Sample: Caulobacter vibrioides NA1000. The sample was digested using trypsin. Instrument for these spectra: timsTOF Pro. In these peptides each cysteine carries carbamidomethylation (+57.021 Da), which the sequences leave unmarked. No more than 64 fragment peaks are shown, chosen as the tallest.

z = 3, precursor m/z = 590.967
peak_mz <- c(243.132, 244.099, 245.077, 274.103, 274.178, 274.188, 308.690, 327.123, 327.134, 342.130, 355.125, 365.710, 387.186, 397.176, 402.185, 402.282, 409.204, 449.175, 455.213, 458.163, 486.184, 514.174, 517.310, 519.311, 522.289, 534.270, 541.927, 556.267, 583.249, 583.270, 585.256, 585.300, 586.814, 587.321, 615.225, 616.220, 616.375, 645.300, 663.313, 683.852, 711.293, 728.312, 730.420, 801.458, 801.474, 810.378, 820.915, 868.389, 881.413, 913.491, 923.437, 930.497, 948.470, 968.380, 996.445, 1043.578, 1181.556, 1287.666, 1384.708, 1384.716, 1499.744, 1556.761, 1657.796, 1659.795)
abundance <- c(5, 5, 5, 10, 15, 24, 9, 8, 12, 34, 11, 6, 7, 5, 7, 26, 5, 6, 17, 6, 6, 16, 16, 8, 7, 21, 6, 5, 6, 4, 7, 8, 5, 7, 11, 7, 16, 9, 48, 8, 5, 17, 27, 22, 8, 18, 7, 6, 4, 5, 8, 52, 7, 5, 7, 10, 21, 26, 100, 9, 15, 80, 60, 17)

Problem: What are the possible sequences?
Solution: LTGDPDEIEANVDKVR, 0.99

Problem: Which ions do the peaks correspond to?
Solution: internal EI = 243.132; internal DE = 245.077; internal TGD = 274.103; y2+ = 274.188; y5++ = 308.690; internal PDE = 342.130; y6++ = 365.710; b4+ = 387.186; y3+ = 402.282; internal PDEI = 455.213; y4+ = 517.310; y9++ = 522.289; p-NH3+++ = 585.300; y10++ = 586.814; y10++ M+1 = 587.321; y5+ = 616.375; y12-H2O++ = 683.852; b7+ = 728.312; y6+ = 730.420; y7+ = 801.458; y8-NH3+ = 913.491; y8+ = 930.497; y9+ = 1043.578; y11+ = 1287.666; y12+ = 1384.708; y13+ = 1499.744; y14+ = 1556.761; y15+ = 1657.796
Another precursor seems to contribute: EGDAFEMEVR (2+), giving y4+ = 534.270; y5+ = 663.313; y6+ = 810.378; y7+ = 881.413; y8+ = 996.445